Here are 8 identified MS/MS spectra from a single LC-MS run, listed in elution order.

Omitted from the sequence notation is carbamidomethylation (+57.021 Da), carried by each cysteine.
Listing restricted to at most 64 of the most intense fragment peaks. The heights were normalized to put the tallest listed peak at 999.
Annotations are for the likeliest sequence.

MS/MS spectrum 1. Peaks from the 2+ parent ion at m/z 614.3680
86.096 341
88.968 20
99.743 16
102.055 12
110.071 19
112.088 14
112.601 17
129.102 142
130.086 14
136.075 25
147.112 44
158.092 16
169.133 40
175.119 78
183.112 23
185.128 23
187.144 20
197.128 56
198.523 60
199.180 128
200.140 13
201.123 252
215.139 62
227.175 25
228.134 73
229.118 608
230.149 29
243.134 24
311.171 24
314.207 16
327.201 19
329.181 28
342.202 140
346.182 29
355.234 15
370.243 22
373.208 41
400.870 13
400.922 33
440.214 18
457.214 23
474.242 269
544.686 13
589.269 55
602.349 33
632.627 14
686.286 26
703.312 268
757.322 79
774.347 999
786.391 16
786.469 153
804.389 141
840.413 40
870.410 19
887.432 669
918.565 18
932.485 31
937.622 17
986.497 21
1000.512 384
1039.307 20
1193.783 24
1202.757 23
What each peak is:
Imm-L/I	86.096
Imm-E	102.055
y1-H2O	129.102
y1-NH3	130.086
y1	147.112
a2	200.140
b2	228.134
b3-H2O	311.171
b3	329.181
y3	373.208
y5	602.349
y7	786.469
Plausible peptides:
  LNTIAITKPEK (very likely)
Modifications: none
Precursor error: -1.6 ppm
Taxon: Schistosoma mansoni
Order not shown by the fragments: L1-N2, A5-I6, T7-K8, P9-E10
Probably mixed in: VEIIANDQGNR/2 at m/z 614.82, with y1 175.119, b2 229.118, b3 342.202, y3 346.182, y4 474.242, y5 589.269, y6 703.312, y7 774.347, y8 887.432, y9 1000.512

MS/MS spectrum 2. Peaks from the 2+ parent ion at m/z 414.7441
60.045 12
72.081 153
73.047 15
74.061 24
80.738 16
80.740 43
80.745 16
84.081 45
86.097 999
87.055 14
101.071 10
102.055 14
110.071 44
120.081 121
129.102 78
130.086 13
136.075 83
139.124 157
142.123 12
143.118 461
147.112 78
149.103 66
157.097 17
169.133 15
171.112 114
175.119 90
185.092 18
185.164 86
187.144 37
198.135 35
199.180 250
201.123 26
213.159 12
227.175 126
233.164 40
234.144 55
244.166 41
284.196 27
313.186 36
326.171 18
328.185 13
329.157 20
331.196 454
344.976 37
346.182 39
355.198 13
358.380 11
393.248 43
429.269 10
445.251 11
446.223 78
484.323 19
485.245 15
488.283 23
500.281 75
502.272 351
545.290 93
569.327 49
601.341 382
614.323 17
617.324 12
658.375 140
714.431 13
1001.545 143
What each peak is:
Imm-S	60.045
Imm-V	72.081
Imm-K-NH3	84.081
Imm-L/I	86.097
y1-H2O	129.102
y1-NH3	130.086
a2	143.118
y1	147.112
internal PS-CO	157.097
b2	171.112
internal PS	185.092
internal LV-CO	185.164
internal IL-CO	199.180
internal LV	213.159
internal IL	227.175
y2	234.144
b3	284.196
y3-H2O	313.186
internal LVD	328.185
y3	331.196
y4	446.223
y5	545.290
y6	658.375
Plausible peptides:
  GILVDPSK (near certain)
Modifications: none
Precursor error: -2.0 ppm
Order not shown by the fragments: G1-I2

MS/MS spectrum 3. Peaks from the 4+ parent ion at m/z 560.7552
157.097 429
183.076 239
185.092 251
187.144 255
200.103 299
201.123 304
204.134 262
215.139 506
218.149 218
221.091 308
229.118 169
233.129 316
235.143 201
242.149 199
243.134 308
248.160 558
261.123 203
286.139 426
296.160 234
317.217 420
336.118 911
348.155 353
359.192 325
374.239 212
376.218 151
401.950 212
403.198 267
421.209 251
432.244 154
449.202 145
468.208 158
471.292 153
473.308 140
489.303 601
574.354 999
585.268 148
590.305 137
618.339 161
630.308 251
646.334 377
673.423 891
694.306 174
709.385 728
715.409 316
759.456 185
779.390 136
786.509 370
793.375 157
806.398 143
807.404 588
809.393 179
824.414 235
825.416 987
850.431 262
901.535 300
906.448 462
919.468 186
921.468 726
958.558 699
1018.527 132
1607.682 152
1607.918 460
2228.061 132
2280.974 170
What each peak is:
y2	204.134
a2	215.139
b2	243.134
y3	317.217
y4	432.244
y15^3	585.268
y6-CH4SO	630.308
y6	694.306
y7	793.375
Plausible peptides:
  LEEDTEDLHHDLVDM(ox)DIGK (very likely)
Modifications: oxidation on M15
Precursor error: -1.5 ppm
Taxon: Schistosoma mansoni
Order not shown by the fragments: L1-E2, E3-D4, T5-L12, D14-M15, G18-K19
Probably mixed in: YGDLVTVQVK/2 at m/z 561.31, with b2 221.091, b3 336.118, y3 374.239, b4 449.202, y4 473.308, y5 574.354, y6 673.423, y7 786.509, y8 901.535, y9 958.558

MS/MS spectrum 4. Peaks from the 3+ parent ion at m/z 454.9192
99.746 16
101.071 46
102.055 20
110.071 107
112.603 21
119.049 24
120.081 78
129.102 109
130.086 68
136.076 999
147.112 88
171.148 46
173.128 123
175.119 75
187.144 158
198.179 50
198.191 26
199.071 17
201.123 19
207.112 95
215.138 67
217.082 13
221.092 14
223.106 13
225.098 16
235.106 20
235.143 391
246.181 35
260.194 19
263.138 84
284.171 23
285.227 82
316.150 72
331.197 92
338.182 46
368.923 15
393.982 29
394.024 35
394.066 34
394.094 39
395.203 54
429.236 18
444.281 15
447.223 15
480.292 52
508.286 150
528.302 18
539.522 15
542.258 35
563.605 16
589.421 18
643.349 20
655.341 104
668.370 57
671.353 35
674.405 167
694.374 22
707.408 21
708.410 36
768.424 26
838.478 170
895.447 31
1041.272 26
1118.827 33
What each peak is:
Imm-H	110.071
y1-H2O	129.102
y1-NH3	130.086
Imm-Y	136.076
y1	147.112
internal LS-CO	173.128
internal LS	201.123
internal YG	221.092
internal SH	225.098
a2	235.143
b2	263.138
y3	331.197
internal LSH	338.182
internal GLSH	395.203
y4	444.281
y6	668.370
y8	838.478
Plausible peptides:
  YVVYGLSHLPSK (near certain)
Modifications: none
Precursor error: +1.1 ppm
Taxon: Schistosoma mansoni
Order not shown by the fragments: Y1-V2, V3-Y4, G5-L6, S7-H8, P10-S11

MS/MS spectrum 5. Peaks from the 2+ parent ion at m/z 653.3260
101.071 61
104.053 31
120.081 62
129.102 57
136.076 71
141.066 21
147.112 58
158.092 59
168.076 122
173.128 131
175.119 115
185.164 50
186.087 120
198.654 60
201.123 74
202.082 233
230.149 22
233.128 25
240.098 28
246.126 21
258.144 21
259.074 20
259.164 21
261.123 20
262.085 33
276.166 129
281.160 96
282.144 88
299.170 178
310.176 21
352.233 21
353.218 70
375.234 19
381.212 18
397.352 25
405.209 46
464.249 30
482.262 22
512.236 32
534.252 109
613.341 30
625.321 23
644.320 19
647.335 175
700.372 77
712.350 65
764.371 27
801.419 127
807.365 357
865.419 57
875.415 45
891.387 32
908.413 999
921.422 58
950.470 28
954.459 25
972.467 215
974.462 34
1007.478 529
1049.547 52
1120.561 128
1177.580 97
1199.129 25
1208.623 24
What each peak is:
a1	101.071
a2	158.092
b2-H2O	168.076
internal VT-CO	173.128
y1	175.119
b2	186.087
internal VT	201.123
internal TC	262.085
y2	276.166
b3-H2O	281.160
b3-NH3	282.144
b3	299.170
b4-NH3	381.212
y3	405.209
b5-NH3	482.262
y4	534.252
p-H2O^2	644.320
y5	647.335
y6	807.365
y7-NH3	891.387
y7	908.413
y8	1007.478
y9	1120.561
y10	1177.580
Plausible peptides:
  QGLVTCLEETR (near certain)
Modifications: only the fixed ones
Precursor error: -1.5 ppm
Taxon: Schistosoma mansoni
Order not shown by the fragments: none

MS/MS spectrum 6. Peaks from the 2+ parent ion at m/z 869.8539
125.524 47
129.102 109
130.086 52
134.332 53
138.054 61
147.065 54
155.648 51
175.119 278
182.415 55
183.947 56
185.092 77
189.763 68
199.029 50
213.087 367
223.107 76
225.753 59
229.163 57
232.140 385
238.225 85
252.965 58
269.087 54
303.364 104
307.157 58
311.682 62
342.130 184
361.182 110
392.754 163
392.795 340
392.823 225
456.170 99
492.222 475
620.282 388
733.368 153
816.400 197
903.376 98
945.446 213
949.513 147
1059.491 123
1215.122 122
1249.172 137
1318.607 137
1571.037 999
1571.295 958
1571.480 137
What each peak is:
y1	175.119
y2	232.140
internal PDE	342.130
y3	361.182
internal PDEN	456.170
y4	492.222
y5	620.282
y6	733.368
y7-CH4SO	816.400
y8-CH4SO	945.446
y9-CH4SO	1059.491
Plausible peptides:
  (pyro)-QYPDENEM(ox)IQMEGR (very likely)
Modifications: cyclisation to pyroglutamate on the N-terminus and oxidation on M8
Precursor error: -2.4 ppm
Taxon: Schistosoma mansoni
Order not shown by the fragments: Q1-M8

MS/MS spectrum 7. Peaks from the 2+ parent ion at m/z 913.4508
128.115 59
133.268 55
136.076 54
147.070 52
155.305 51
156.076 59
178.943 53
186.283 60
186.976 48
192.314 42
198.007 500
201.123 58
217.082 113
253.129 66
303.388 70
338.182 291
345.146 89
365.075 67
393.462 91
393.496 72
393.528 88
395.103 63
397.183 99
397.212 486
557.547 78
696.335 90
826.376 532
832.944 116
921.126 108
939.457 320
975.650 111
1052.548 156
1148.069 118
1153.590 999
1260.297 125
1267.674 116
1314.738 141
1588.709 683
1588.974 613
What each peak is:
Imm-Y	136.076
b2	217.082
y2	338.182
y6	826.376
y7	939.457
y8	1052.548
y9	1153.590
Plausible peptides:
  SESQQITIIPEFDYR (very likely)
Modifications: none
Precursor error: -1.3 ppm
Taxon: Schistosoma mansoni
Order not shown by the fragments: S1-E2, S3-I6, P10-D13, Y14-R15

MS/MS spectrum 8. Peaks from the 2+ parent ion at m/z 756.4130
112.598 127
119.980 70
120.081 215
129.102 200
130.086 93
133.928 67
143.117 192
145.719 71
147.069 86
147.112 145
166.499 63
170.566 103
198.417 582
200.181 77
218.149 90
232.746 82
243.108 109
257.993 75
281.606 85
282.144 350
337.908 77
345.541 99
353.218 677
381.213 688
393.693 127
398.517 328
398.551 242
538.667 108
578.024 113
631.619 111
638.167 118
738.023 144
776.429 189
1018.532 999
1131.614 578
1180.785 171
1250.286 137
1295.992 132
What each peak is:
y1-H2O	129.102
y1-NH3	130.086
y1	147.112
y2	218.149
internal GGGA	243.108
b3	282.144
a4	353.218
b4	381.213
y7	776.429
y11	1018.532
y12	1131.614
Plausible peptides:
  (pyro)-QVAVLGGGAWSTAIAK (very likely)
Modifications: cyclisation to pyroglutamate on the N-terminus
Precursor error: -1.9 ppm
Order not shown by the fragments: Q1-A3, G6-A9, W10-I14

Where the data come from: Species of origin: Schistosoma mansoni. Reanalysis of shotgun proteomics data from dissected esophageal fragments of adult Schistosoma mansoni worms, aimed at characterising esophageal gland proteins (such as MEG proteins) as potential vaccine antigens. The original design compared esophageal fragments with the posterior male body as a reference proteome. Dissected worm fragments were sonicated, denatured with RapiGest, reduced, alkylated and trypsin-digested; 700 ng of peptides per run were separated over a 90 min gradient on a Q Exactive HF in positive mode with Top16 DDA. Conditions of this sample: material: esophageal fragment of adult worm; time: adult, 45 days after mouse infection. The digesting enzyme was trypsin. The instrument in this experiment was Q Exactive HF.